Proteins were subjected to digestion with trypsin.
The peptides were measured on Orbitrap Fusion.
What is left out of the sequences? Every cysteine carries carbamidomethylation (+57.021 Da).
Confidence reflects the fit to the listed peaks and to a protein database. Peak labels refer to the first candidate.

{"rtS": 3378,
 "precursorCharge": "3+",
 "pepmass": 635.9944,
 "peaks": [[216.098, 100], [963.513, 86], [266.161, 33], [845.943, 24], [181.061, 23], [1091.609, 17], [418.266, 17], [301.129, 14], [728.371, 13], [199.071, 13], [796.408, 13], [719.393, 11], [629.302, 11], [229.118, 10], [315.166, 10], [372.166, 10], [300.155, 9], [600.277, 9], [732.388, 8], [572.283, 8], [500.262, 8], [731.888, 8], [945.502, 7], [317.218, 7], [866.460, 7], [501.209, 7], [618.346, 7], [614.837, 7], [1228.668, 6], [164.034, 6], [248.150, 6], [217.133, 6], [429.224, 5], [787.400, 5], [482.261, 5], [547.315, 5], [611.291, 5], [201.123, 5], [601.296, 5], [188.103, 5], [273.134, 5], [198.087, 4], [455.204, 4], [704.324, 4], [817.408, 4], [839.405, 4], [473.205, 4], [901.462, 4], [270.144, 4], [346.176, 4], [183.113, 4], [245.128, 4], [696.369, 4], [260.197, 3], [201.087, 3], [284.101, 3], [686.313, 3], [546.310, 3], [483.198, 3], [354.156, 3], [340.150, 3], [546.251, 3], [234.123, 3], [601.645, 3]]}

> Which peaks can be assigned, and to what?
260.197 y2; 317.218 y3; 418.266 y4; 618.346 y6; 719.393 y7; 866.460 y8; 963.513 y9; 482.261 y9^2; 1091.609 y10; 546.310 y10^2; 1228.668 y11; 614.837 y11^2; 696.369 y12^2; 731.888 y13^2; 796.408 y14^2; 845.943 y15^2; 216.098 b2; 315.166 b3; 201.123 y4-17^2; 945.502 y9-18; 787.400 y14-18^2; 901.462 y16-17^2; 198.087 b2-18; 199.071 b2-17; 188.103 a2; 201.087 internal EA; 217.133 internal PF-28; 229.118 internal VE; 245.128 internal PF; 266.161 internal HK; 273.134 internal YH-28; 300.155 internal VEA; 301.129 internal YH; 346.176 internal PFT; 372.166 internal AYH; 429.224 internal YHK; 500.262 internal AYHK; 501.209 internal EAYH; 546.251 internal PFTAE; 732.388 y13^2 13C

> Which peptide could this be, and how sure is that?
1. SQVEAYHKPFTAETGIK (0.99)

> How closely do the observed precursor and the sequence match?
A theoretical m/z of 635.9950 puts the error at -1.0 ppm.